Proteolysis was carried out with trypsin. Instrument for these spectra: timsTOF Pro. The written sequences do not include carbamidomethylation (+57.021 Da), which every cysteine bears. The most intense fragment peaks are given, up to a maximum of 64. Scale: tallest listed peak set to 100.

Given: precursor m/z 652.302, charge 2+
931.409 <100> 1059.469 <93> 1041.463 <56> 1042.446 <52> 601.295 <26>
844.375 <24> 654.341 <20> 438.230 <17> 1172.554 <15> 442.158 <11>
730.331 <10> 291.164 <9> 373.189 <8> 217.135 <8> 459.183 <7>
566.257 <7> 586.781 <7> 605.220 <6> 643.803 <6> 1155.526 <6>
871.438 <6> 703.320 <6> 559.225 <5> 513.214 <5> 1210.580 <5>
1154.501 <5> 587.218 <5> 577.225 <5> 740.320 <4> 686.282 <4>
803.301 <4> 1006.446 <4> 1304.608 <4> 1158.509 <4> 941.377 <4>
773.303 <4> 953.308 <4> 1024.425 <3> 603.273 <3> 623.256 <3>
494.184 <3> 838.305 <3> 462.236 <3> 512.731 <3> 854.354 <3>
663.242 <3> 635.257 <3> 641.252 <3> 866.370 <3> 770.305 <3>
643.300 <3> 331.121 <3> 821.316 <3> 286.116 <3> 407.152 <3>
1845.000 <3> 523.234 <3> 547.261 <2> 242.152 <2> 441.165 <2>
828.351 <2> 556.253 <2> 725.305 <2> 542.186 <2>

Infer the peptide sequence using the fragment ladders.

Given a precursor m/z of 652.302 and a charge of 2+, the neutral mass equals 1302.589 Da.

y series, reading in from the C-terminus, initial value water plus a proton (19.018):
y? 291.164: +272.146 = an unread stretch
y? 438.230: +147.066 = F
y? 601.295: +163.065 = Y
y? 730.331: +129.036 = E
y? 844.375: +114.044 = N
y? 931.409: +87.034 = S
y? 1059.469: +128.060 = Q
y? 1172.554: +113.085 = L/I
Intact peptide (MH+) less the final y ion: 131.04 = M

b ladder from the N-terminus, baseline proton = 1.007:
b? 373.189: +372.182 = an unread stretch
b? 866.370: +493.181 = an unread stretch

Reading, N- to C-terminus: MLQSNEYF<272.146> (unresolved stretches are given as masses). L = Leu or Ile.

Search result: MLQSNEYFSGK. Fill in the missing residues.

- SGK: calculated 272.148, observed 272.146
Its calculated mass is 1302.591 Da, and the precursor gives 1302.589.

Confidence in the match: 99%
Fragment assignments:
y3	291.164
y4	438.230
y5	601.295
y6	730.331
y7	844.375
y8	931.409
y9	1059.469
y10	1172.554
y10²⁺	586.781
b3	373.189
b7	866.370
y9-H2O	1041.463
y9-NH3	1042.446
y10-NH3	1155.526
b5-H2O	556.253
b6-NH3	686.282
a2	217.135
prec-H2O²⁺	643.300
SNE internal	331.121
NEY internal	407.152
QSNE internal	459.183
SNEY internal	494.184